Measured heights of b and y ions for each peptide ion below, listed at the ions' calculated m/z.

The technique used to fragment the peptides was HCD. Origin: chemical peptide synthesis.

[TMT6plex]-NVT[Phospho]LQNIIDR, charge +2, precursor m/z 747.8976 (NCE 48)
```
175.119;100.0 (y1)
290.146;8.0 (y2)
344.213;67.0 (b1)
403.230;8.0 (y3)
443.282;19.0 (b2)
516.314;8.0 (y4)
630.357;4.0 (y5)
758.416;3.0 (y6)
871.500;5.0 (y7)
```

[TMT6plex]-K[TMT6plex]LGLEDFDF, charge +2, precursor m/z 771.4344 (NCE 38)
```
166.086;7.0 (y1)
281.113;7.0 (y2)
435.812;11.0 (b4^2)
500.334;20.0 (b5^2)
557.847;100.0 (b6^2)
587.428;9.0 (b1)
631.381;6.0 (b7^2)
688.895;30.0 (b8^2)
700.512;2.0 (b2)
757.534;3.0 (b3)
870.618;2.0 (b4)
999.660;2.0 (b5)
1114.687;4.0 (b6)
```

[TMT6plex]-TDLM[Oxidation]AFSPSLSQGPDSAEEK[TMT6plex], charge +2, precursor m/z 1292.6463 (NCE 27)
```
331.218;9.1 (b1)
376.276;50.0 (y1)
446.245;63.6 (b2)
505.318;31.8 (y2)
559.329;18.2 (b3)
634.361;13.6 (y3)
705.398;9.1 (y4)
706.364;22.7 (b4)
777.401;27.3 (b5)
792.430;100.0 (y5)
924.470;59.1 (b6)
1004.510;18.2 (y7)
1011.502;77.3 (b7)
1013.485;4.5 (y17^2)
1061.531;45.5 (y8)
1189.590;9.1 (y9)
1195.587;4.5 (b9)
1276.622;40.9 (y10)
1308.671;22.7 (b10)
1389.706;9.1 (y11)
1523.761;13.6 (b12)
1573.791;36.4 (y13)
1580.783;4.5 (b13)
1660.823;18.2 (y14)
1792.862;9.1 (b15)
```

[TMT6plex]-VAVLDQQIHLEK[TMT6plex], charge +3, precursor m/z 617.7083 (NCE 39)
```
329.239;14.0 (b1)
376.276;38.0 (y1)
378.234;52.0 (y4^2)
400.276;23.0 (b2)
434.776;4.0 (y5^2)
498.806;1.0 (y6^2)
499.344;62.0 (b3)
505.318;82.0 (y2)
562.835;3.0 (y7^2)
612.428;43.0 (b4)
617.361;18.0 (b9^2)
618.402;100.0 (y3)
673.903;3.0 (b10^2)
676.890;2.0 (y9^2)
727.455;63.0 (b5)
738.425;3.0 (b11^2)
755.461;60.0 (y4)
761.943;3.0 (y11^2)
855.514;27.0 (b6)
868.545;11.0 (y5)
983.572;37.0 (b7)
996.604;2.0 (y6)
1096.656;15.0 (b8)
1239.689;1.0 (y8)
```

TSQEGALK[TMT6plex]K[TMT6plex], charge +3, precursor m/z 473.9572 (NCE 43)
```
189.087;10.0 (b2)
317.146;1.0 (b3)
367.270;33.0 (y2^2)
376.276;39.0 (y1)
423.812;40.0 (y3^2)
459.331;18.0 (y4^2)
487.842;100.0 (y5^2)
552.363;59.0 (y6^2)
616.392;10.0 (y7^2)
659.908;3.0 (y8^2)
733.534;2.0 (y2)
```

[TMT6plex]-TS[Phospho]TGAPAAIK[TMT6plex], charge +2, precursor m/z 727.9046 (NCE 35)
```
331.218;46.0 (b1)
364.747;3.0 (y5^2)
376.276;100.0 (y1)
489.360;36.0 (y2)
498.216;10.0 (b2)
560.397;26.0 (y3)
599.264;3.0 (b3)
656.285;10.0 (b4)
727.323;31.0 (b5)
799.524;11.0 (y6)
856.545;22.0 (y7)
895.412;3.0 (b7)
957.593;19.0 (y8)
966.450;3.0 (b8)
1079.534;3.0 (b9)
```

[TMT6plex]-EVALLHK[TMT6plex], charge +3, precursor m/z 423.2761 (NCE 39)
```
257.171;52.0 (y2^2)
313.713;3.0 (y3^2)
359.213;22.0 (b1)
376.276;80.0 (y1)
458.281;51.0 (b2)
513.335;48.0 (y2)
529.318;100.0 (b3)
626.419;8.0 (y3)
642.402;45.0 (b4)
755.486;7.0 (b5)
```

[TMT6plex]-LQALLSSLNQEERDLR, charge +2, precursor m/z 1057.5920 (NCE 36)
```
175.119;20.0 (y1)
288.203;100.0 (y2)
343.254;28.0 (b1)
403.230;14.0 (y3)
471.313;25.0 (b2)
542.350;21.0 (b3)
559.331;10.0 (y4)
655.434;30.0 (b4)
688.374;8.0 (y5)
768.518;21.0 (b5)
855.550;10.0 (b6)
886.469;5.0 (y15^2)
913.994;15.0 (b14^2)
942.582;6.0 (b7)
970.536;10.0 (b15^2)
1055.666;4.0 (b8)
1059.518;4.0 (y8)
1169.709;6.0 (b9)
1172.602;5.0 (y9)
1259.634;4.0 (y10)
1297.768;4.0 (b10)
1346.666;6.0 (y11)
1426.810;6.0 (b11)
1459.750;5.0 (y12)
1555.853;7.0 (b12)
1572.834;3.0 (y13)
1711.954;3.0 (b13)
1771.930;2.0 (y15)
1826.981;24.0 (b14)
```

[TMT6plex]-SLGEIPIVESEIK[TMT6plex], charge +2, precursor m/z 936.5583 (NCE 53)
```
317.202;100.0 (b1)
376.276;28.0 (y1)
430.286;41.0 (b2)
487.308;77.0 (b3)
489.360;10.0 (y2)
616.350;79.0 (b4)
618.402;2.0 (y3)
705.434;3.0 (y4)
729.434;11.0 (b5)
826.487;2.0 (b6)
834.477;1.0 (y5)
```